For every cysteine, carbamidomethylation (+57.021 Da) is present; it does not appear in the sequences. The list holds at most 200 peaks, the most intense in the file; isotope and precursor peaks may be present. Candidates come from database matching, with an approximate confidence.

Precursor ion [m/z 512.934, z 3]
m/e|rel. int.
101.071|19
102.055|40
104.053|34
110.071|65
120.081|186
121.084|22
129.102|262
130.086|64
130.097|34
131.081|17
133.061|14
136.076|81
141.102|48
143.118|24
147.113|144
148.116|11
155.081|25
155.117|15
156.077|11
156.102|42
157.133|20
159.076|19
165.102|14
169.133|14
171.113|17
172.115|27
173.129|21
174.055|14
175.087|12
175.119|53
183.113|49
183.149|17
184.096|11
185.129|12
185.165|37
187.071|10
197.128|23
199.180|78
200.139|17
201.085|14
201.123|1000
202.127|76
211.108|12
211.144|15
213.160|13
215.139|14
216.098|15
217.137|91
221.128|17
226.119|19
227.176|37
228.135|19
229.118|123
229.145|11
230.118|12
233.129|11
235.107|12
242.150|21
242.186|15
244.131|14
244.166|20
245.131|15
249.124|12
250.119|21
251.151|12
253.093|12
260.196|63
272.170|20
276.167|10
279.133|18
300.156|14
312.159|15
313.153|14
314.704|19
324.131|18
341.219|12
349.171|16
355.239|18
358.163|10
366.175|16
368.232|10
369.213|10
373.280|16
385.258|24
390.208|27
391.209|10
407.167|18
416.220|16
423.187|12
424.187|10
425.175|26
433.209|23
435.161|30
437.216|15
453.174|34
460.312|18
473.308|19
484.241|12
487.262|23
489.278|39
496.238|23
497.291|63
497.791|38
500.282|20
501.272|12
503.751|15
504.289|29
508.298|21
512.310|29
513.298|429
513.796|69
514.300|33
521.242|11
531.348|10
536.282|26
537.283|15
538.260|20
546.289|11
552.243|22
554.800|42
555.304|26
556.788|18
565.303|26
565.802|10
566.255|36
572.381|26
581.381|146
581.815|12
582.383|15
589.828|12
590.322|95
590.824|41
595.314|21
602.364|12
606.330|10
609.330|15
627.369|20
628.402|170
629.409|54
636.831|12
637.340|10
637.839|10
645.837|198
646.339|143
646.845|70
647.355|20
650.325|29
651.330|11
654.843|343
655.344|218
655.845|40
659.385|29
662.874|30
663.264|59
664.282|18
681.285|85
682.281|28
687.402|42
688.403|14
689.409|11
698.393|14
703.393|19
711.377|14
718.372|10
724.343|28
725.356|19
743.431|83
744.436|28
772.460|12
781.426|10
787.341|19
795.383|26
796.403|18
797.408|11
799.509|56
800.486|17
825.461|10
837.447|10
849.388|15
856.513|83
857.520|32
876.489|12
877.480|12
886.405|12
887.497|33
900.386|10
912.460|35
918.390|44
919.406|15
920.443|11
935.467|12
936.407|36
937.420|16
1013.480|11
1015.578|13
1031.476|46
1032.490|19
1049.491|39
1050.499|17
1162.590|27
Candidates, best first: {"DIEADHLDPASLLK": "99%"}
Formula: C67H109N17O24
Monoisotopic mass: 1535.7831 Da
Matched intensity: 51%
Bonds covered: 12 of 13
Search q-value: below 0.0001
Measured neutral mass: 1535.780 Da
Fragment assignments: 102.055: imm(E), 110.071: imm(H), 129.102: y(1)-H2O, 130.086: y(1)-NH3, 131.081: int AS-CO, 147.113: y(1), 148.116: y(1)+i, 159.076: int AS, 187.071: int AD, 199.180: int LL-CO, 201.085: int EA, 201.123: a(2), 202.127: a(2)+i, 211.108: b(2)-H2O, 227.176: int LL, 229.118: b(2), 242.186: y(2)-H2O, 251.151: int HL, 253.093: int DH, 260.196: y(2), 314.704: y(6)^2, 324.131: int ADH, 358.163: b(3), 366.175: int DHL, 369.213: int PASL, 373.280: y(3), 437.216: int ADHL, 453.174: int EADH, 460.312: y(4), 497.291: y(9)^2, 497.791: y(9)^2+i, 531.348: y(5), 546.289: y(10)-NH3^2, 554.800: y(10)^2, 555.304: y(10)^2+i, 590.322: y(11)^2, 590.824: y(11)^2+i, 628.402: y(6), 629.409: y(6)+i, 645.837: y(12)-H2O^2, 646.339: y(12)-H2O^2+i, 646.845: y(12)-H2O^2+2i, 654.843: y(12)^2, 655.344: y(12)^2+i, 655.845: y(12)^2+2i, 681.285: b(6), 743.431: y(7), 744.436: y(7)+i, 856.513: y(8), 857.520: y(8)+i

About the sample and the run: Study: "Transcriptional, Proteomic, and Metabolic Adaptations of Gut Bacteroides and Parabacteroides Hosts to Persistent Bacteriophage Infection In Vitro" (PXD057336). Enzyme: trypsin. Which instrument and fragmentation? Orbitrap Exploris 480 and HCD.